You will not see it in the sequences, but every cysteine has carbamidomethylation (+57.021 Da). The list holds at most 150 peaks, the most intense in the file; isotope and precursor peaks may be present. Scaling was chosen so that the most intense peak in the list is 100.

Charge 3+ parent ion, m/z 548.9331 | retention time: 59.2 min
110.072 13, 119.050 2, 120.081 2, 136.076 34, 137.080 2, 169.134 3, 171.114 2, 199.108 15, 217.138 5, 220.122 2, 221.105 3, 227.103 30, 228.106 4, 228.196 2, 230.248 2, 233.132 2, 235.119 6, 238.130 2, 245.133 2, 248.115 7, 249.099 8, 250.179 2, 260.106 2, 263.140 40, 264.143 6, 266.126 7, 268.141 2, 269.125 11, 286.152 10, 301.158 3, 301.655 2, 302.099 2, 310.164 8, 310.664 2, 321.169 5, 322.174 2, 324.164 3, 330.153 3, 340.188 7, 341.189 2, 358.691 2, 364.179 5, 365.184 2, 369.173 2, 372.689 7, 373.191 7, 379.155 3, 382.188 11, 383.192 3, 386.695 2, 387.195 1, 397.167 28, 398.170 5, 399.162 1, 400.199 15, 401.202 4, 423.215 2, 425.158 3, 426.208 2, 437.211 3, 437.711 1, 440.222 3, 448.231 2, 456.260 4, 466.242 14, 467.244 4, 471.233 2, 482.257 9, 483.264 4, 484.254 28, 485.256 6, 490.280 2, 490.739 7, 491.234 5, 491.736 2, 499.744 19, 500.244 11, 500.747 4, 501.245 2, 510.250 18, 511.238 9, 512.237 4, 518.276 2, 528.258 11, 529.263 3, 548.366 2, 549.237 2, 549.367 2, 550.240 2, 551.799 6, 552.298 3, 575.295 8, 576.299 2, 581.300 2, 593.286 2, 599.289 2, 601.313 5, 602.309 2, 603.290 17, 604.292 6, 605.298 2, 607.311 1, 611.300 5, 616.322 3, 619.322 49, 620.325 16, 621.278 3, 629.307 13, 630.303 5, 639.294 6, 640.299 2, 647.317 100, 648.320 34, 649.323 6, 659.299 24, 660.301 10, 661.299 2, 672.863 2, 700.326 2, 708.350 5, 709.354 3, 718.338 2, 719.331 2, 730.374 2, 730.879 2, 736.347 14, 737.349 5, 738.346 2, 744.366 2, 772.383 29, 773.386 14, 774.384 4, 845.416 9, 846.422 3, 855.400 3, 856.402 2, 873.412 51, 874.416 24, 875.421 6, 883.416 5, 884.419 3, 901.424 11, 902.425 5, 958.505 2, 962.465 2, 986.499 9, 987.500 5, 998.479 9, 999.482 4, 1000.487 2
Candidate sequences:
* ERPTYPELMQHPF - 0.99
Chemical formula: C75H109N19O21S | Calculated mass: 1643.7766 Da | Precursor error: +0.5 ppm | Measured neutral mass: 1643.777 Da | Order not shown by the fragments: E1-R2, P3-T4, P12-F13
Peak assignments: 263.14 is y(2); 400.20 is y(3); 528.26 is y(4); 659.30 is y(5); 330.15 is y(5)++; 772.38 is y(6); 386.70 is y(6)++; 901.42 is y(7); 998.48 is y(8); 499.74 is y(8)++; 286.15 is b(2); 484.25 is b(4); 647.32 is b(5); 324.16 is b(5)++; 744.37 is b(6); 372.69 is b(6)++; 873.41 is b(7); 437.21 is b(7)++; 986.50 is b(8); 382.19 is y(3)-H2O; 510.25 is y(4)-H2O; 883.42 is y(7)-H2O; 490.74 is y(8)-H2O++; 491.23 is y(8)-NH3++; 268.14 is b(2)-H2O; 269.13 is b(2)-NH3; 466.24 is b(4)-H2O; 629.31 is b(5)-H2O; 364.18 is b(6)-NH3++; 855.40 is b(7)-H2O; 456.26 is a(4); 619.32 is a(5); 845.42 is a(7); 958.51 is a(8); 171.11 is PT-CO internal; 199.11 is PT internal; 217.14 is LM-CO internal; 227.10 is PE internal; 235.12 is HP internal; 238.13 is QH-CO internal; 245.13 is LM internal; 260.11 is MQ internal; 266.13 is QH internal; 340.19 is PEL internal; 373.19 is LMQ internal; 397.17 is MQH internal; 518.28 is RPTY internal; 599.29 is PELMQ internal; 736.35 is PELMQH internal; 110.07 is imm(H); 120.08 is imm(F); 136.08 is imm(Y); 137.08 is imm(Y) isotope; 228.11 is PE internal isotope; 264.14 is y(2) isotope; 341.19 is PEL internal isotope; 383.19 is y(3)-H2O isotope; 387.20 is y(6)++ isotope; 398.17 is MQH internal isotope; 401.20 is y(3) isotope; 437.71 is b(7)++ isotope; 467.24 is b(4)-H2O isotope; 485.26 is b(4) isotope; 491.74 is y(8)-NH3++ isotope; 500.24 is y(8)++ isotope; 500.75 is y(8)++ 2nd isotope; 501.25 is y(8)++ 3rd isotope; 529.26 is y(4) isotope; 620.33 is a(5) isotope; 648.32 is b(5) isotope; 649.32 is b(5) 2nd isotope; 660.30 is y(5) isotope; 661.30 is y(5) 2nd isotope; 737.35 is PELMQH internal isotope; 738.35 is PELMQH internal 2nd isotope; 773.39 is y(6) isotope; 774.38 is y(6) 2nd isotope; 846.42 is a(7) isotope; 856.40 is b(7)-H2O isotope; 874.42 is b(7) isotope; 875.42 is b(7) 2nd isotope; 884.42 is y(7)-H2O isotope; 902.43 is y(7) isotope; 987.50 is b(8) isotope; 999.48 is y(8) isotope; 1000.49 is y(8) 2nd isotope

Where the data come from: The biological material was derived from Homo sapiens. Precursor fragmentation: HCD.